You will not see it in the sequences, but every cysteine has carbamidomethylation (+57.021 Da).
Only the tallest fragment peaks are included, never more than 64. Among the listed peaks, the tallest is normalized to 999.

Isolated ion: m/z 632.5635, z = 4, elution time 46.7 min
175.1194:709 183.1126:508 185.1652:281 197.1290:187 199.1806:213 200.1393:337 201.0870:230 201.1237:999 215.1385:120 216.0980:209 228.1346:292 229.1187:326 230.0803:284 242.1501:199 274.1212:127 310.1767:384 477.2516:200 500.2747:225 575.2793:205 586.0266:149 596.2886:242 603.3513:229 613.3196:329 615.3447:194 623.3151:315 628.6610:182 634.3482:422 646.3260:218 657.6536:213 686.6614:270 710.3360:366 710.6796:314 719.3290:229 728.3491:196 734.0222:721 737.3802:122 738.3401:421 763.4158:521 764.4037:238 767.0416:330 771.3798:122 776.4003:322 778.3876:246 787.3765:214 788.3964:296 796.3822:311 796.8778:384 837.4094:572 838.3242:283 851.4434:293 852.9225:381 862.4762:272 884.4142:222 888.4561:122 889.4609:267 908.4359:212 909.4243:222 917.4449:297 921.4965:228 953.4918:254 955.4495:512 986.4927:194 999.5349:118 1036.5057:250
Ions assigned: 763.42 (y6) | 862.48 (y7) | 999.53 (y8) | 500.27 (y8^2) | 646.33 (y10^2) | 796.38 (y13^2) | 852.92 (y14^2) | 917.44 (y15^2) | 657.65 (y16^3) | 686.66 (y17^3) | 710.34 (y18^3) | 734.02 (y19^3) | 767.04 (y20^3) | 229.12 (b2) | 787.38 (y13-18^2) | 908.44 (y15-18^2) | 310.18 (b3-18) | 201.12 (a2) | 242.15 (int. VAA) | 796.88 (y13^2 isotope)
Top candidate: EVVAASHELGQDYEHVTMLRDK 0.99
Molecular formula: C108H171N31O37S | Calculated mass: 2526.2173 Da | Error: +3.0 ppm | Share of listed intensity explained: 37% | Bonds covered: 12 of 21 | Neutral mass: 2526.225 Da | Residues whose order the peaks leave open: E1-V2, G10-D12, Y13-E14, T17-K22

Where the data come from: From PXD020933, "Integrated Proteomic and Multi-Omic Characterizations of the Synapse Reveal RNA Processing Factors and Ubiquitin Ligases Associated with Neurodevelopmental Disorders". The study's record names Homo sapiens and Mus musculus. PSD fractionation (sucrose/Triton/deoxycholate) or antibody immunoprecipitation from cortex lysate; SDS-PAGE, gel slices trypsin-digested, peptides extracted, stage-tip desalting; nanoLC (EASY-nLC1200) on Q Exactive Plus Orbitrap. Sample conditions: strain: hiPSC-derived induced neurons; material: induced neurons; time: 3 weeks; extract: postsynaptic density fraction. Digestion: trypsin. Fragmentation by HCD.